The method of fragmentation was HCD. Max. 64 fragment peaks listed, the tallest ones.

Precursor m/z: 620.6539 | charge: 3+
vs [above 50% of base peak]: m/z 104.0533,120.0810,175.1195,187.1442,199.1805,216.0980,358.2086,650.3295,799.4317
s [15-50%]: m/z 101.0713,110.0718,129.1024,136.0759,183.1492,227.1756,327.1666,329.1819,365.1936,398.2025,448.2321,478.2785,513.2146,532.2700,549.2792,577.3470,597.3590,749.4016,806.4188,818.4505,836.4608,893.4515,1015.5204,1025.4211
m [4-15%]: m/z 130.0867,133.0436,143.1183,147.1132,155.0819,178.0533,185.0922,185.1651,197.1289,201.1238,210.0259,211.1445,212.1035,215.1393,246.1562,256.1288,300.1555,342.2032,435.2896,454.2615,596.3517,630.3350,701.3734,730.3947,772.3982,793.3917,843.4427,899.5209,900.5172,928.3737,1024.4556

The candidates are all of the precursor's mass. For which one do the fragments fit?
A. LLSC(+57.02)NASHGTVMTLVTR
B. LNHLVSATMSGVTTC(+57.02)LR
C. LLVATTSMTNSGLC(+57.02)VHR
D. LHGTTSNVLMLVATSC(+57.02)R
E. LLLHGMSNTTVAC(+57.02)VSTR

LNHLVSATMSGVTTC(+57.02)LR (B). Matched b and y ions by option: 2 for A, 11 for B, 2 for C, 2 for D and 3 for E.

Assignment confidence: 0.99
Annotation: 104.0533 (immonium M); 110.0718 (immonium H); 133.0436 (immonium C(cam)); 175.1195 (y1); 365.1936 (b3); 448.2321 (y3); 478.2785 (b4); 549.2792 (y4); 577.3470 (b5); 650.3295 (y5); 749.4016 (y6); 806.4188 (y7); 818.4505 (b8-H2O); 836.4608 (b8); 893.4515 (y8)
Looks chimeric with: LLDAVC(+57.02)LVPNK, 2+, precursor 621.35. Ions: 147.1132 (y1); 227.1756 (b2); 342.2032 (b3); 358.2086 (y3); 730.3947 (y6); 1015.5204 (y9)